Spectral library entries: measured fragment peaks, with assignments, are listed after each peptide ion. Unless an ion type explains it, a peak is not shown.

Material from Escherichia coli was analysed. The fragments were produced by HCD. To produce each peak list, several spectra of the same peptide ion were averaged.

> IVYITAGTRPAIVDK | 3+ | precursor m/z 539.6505
mass=185.165, height=100 "a2"; mass=136.076, height=63 "immonium Y"; mass=249.159, height=56 "internal YI-CO"; mass=702.895, height=47 "y13^2+"; mass=1128.636, height=38 "y11"; mass=213.159, height=38 "b2"; mass=564.822, height=37 "y11^2+"; mass=147.113, height=30 "y1"
mass=262.139, height=29 "y2"; mass=129.102, height=27 "y1-H2O"; mass=621.364, height=22 "y12^2+"; mass=130.086, height=17 "y1-NH3"; mass=277.154, height=16 "internal YI"; mass=1027.587, height=14 "y10"; mass=956.551, height=12 "y9"; mass=361.208, height=11 "y3"
mass=263.139, height=11 "internal VY"; mass=235.144, height=10 "internal VY-CO"; mass=752.427, height=8 "y14^2+"; mass=514.298, height=6 "y10^2+"; mass=376.223, height=6 "b3"; mass=215.139, height=5 "internal IT"; mass=378.201, height=5 "internal YIT"; mass=244.129, height=4 "y2-H2O"
mass=642.381, height=4 "y6"; mass=693.890, height=4 "y13-H2O^2+"; mass=1241.721, height=3 "y12"; mass=360.191, height=3 "internal YIT-H2O"; mass=478.779, height=3 "y9^2+"
Assignment confidence: 99%

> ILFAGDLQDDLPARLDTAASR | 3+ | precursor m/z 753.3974
mass=1016.511, height=100 "y19^2+"; mass=907.458, height=79 "y17^2+"; mass=942.977, height=68 "y18^2+"; mass=199.181, height=61 "a2"; mass=227.176, height=50 "b2"; mass=585.835, height=46 "y11^2+"; mass=821.434, height=42 "y15^2+"; mass=505.275, height=24 "y5"
mass=643.348, height=23 "y12^2+"; mass=764.891, height=22 "y14^2+"; mass=700.862, height=15 "y13^2+"; mass=878.947, height=14 "y16^2+"; mass=529.293, height=12 "y10^2+"; mass=374.245, height=12 "b3"; mass=191.118, height=12 "internal FA-CO"; mass=1073.054, height=11 "y20^2+"
mass=219.113, height=10 "internal FA"; mass=175.120, height=9 "y1"; mass=1040.552, height=8 "y10-NH3"; mass=233.166, height=7 "internal LF-CO"; mass=261.160, height=6 "internal LF"; mass=756.381, height=6 "y14-NH3^2+"; mass=391.162, height=6 "internal FAGD"; mass=1007.509, height=5 "y19-H2O^2+"
mass=934.469, height=5 "y18-NH3^2+"; mass=332.198, height=4 "internal LFA"; mass=898.950, height=4 "y17-NH3^2+"; mass=242.151, height=4 "internal LQ"; mass=1170.664, height=4 "y11"; mass=898.454, height=3 "y17-H2O^2+"; mass=755.886, height=3 "y14-H2O^2+"; mass=733.388, height=3 "y7"
mass=276.135, height=3 "internal FAG"; mass=617.332, height=3 "b6"; mass=933.972, height=2 "y18-H2O^2+"; mass=870.438, height=2 "y16-NH3^2+"
Assignment confidence: 99%

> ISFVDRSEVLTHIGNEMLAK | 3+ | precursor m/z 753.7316
mass=762.388, height=100 "y7"; mass=934.464, height=83 "b8"; mass=1033.530, height=78 "b9"; mass=1247.653, height=76 "b11"; mass=899.463, height=67 "b16^2+"; mass=1524.806, height=59 "y14-H2O isotope"; mass=1523.802, height=51 "y14-H2O"; mass=1146.624, height=46 "b10"
mass=875.466, height=45 "y8"; mass=965.485, height=43 "b17^2+ isotope"; mass=357.123, height=42 "internal NEM-H2O"; mass=1229.662, height=40 "b11-H2O"; mass=762.905, height=35 "y14-NH3^2+"; mass=947.505, height=33 "y17-H2O^2+"; mass=218.151, height=32 "y2"; mass=744.360, height=29 "y7-H2O"
mass=375.133, height=29 "internal NEM"; mass=964.984, height=29 "b17^2+"; mass=201.124, height=28 "b2"; mass=1012.531, height=24 "y9"; mass=692.865, height=22 "b12^2+"
Assignment confidence: 99%

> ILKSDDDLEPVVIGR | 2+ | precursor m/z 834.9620
mass=1314.654, height=100 "y12"; mass=721.878, height=96 "y13^2+"; mass=640.414, height=72 "y6"; mass=199.180, height=32 "a2"; mass=882.543, height=31 "y8"; mass=1227.622, height=30 "y11"; mass=997.568, height=26 "y9"; mass=778.420, height=25 "y14^2+"
mass=1112.593, height=24 "y10"; mass=769.461, height=23 "y7"; mass=1442.747, height=22 "y13"; mass=232.141, height=22 "y2"; mass=242.186, height=18 "internal LK"; mass=345.224, height=18 "y3"; mass=175.119, height=17 "y1"; mass=185.165, height=16 "internal VI-CO"
mass=227.175, height=13 "b2"; mass=213.160, height=11 "internal VI"; mass=444.294, height=11 "y4"; mass=1029.510, height=11 "b9"; mass=442.302, height=11 "b4"; mass=713.367, height=9 "y13-NH3^2+"; mass=825.955, height=8 "p-H2O^2+"; mass=787.383, height=8 "b7"
mass=1296.644, height=8 "y12-H2O"; mass=672.357, height=7 "b6"; mass=712.872, height=7 "y13-H2O^2+"; mass=243.134, height=7 "internal LE"; mass=557.332, height=6 "b5"; mass=446.188, height=6 "internal KSDD"; mass=171.113, height=6 "internal IG"; mass=215.139, height=6 "internal LE-CO"
mass=355.270, height=6 "b3"; mass=331.161, height=6 "internal KSD"; mass=197.128, height=5 "internal PV"; mass=296.197, height=5 "internal PVV"; mass=1324.691, height=5 "b12"; mass=900.466, height=4 "b8"; mass=227.102, height=4 "internal EP"; mass=169.134, height=4 "internal PV-CO"
mass=143.118, height=4 "internal IG-CO"
Assignment confidence: 99%

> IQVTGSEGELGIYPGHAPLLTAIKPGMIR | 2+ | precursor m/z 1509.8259
mass=1671.975, height=100 "y16"; mass=573.319, height=73 "y5"; mass=1309.805, height=71 "y12"; mass=1835.053, height=42 "y17"; mass=1380.846, height=37 "y13"; mass=701.413, height=29 "y6"; mass=1709.852, height=25 "b17"; mass=1500.807, height=24 "p-H2O^2+"
mass=2005.145, height=21 "y19"; mass=986.583, height=17 "y9"; mass=1638.812, height=17 "b16"; mass=2446.317, height=16 "b24"; mass=1071.531, height=13 "b11"; mass=1184.615, height=13 "b12"; mass=1152.656, height=13 "y22^2+"; mass=885.541, height=12 "y8"
mass=1347.678, height=12 "b13"; mass=901.429, height=12 "b9"; mass=242.150, height=11 "b2"; mass=1517.902, height=10 "y14"; mass=1339.720, height=9 "y26^2+"; mass=2118.226, height=9 "y20"; mass=814.500, height=9 "y7"; mass=1574.917, height=9 "y15"
mass=1014.513, height=8 "b10"; mass=1059.617, height=8 "y20^2+"; mass=836.494, height=8 "y16^2+"; mass=1289.194, height=7 "y25^2+"; mass=918.021, height=7 "y17^2+"; mass=1681.848, height=6 "a17"; mass=1053.519, height=6 "b11-H2O"; mass=1166.601, height=6 "b12-H2O"
mass=1329.667, height=5 "b13-H2O"; mass=1003.075, height=5 "y19^2+"; mass=715.361, height=5 "b7"; mass=883.415, height=5 "b9-H2O"; mass=996.497, height=4 "b10-H2O"; mass=341.219, height=4 "b3"; mass=697.349, height=4 "b7-H2O"; mass=476.265, height=3 "y4"
mass=442.266, height=3 "b4"; mass=288.203, height=3 "y2"
Assignment confidence: 99%

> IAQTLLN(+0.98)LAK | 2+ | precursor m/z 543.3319
mass=773.468, height=100 "y7"; mass=446.255, height=81 "y4"; mass=157.132, height=78 "a2"; mass=559.339, height=71 "y5"; mass=442.260, height=64 "y8-H2O^2+"; mass=972.560, height=61 "y9"; mass=185.126, height=58 "b2"; mass=901.518, height=45 "y8"
mass=672.424, height=41 "y6"; mass=884.506, height=40 "y8-NH3"; mass=129.101, height=40 "y1-H2O"; mass=331.232, height=37 "y3"; mass=147.111, height=30 "y1"; mass=218.148, height=21 "y2"; mass=200.102, height=19 "internal AQ"; mass=201.122, height=19 "y2-NH3"
mass=130.085, height=17 "y1-NH3"; mass=313.185, height=15 "b3"; mass=215.137, height=14 "internal TL"
Assignment confidence: 99%